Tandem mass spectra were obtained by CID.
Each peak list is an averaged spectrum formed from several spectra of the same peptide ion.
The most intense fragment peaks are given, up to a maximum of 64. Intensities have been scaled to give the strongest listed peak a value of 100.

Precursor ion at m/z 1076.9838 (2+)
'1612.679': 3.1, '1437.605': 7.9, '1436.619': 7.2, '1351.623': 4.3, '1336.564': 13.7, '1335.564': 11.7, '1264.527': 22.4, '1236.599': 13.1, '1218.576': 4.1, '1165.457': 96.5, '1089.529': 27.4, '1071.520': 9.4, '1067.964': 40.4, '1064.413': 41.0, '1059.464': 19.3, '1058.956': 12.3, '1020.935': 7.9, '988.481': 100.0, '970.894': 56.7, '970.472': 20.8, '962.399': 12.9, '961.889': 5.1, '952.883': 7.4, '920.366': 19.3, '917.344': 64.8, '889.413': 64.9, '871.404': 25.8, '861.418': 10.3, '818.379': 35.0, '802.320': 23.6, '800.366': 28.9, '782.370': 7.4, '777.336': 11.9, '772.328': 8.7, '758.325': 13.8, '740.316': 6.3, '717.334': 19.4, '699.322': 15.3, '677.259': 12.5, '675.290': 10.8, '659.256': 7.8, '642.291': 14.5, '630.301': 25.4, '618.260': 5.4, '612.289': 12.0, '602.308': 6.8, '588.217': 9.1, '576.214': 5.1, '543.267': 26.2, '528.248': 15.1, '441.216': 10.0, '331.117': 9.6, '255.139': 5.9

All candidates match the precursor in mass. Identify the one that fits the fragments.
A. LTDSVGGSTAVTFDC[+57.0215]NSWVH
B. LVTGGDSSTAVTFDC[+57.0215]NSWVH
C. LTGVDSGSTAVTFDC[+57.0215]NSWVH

Candidate B. Count of matched b and y ions: 19 for A, 22 for B and 19 for C.

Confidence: very strong, 99%
Fragment assignments: {"255.14": "y2", "441.22": "y3", "528.25": "y4", "642.29": "y5", "802.32": "y6", "917.34": "y7", "1064.41": "y8", "1165.46": "y9", "1264.53": "y10", "1335.56": "y11", "1436.62": "y12", "920.37": "y17++", "970.89": "y18++", "543.27": "b6", "630.30": "b7", "717.33": "b8", "818.38": "b9", "889.41": "b10", "988.48": "b11", "1089.53": "b12", "1236.60": "b13", "1351.62": "b14", "961.89": "y18-H2O++", "612.29": "b7-H2O", "699.32": "b8-H2O", "800.37": "b9-H2O", "871.40": "b10-H2O", "970.47": "b11-H2O", "1071.52": "b12-H2O", "1218.58": "b13-H2O", "602.31": "a7", "861.42": "a10", "1067.96": "precursor-H2O++", "331.12": "internal TGGD", "1336.56": "y11 M+1", "1437.61": "y12 M+1"}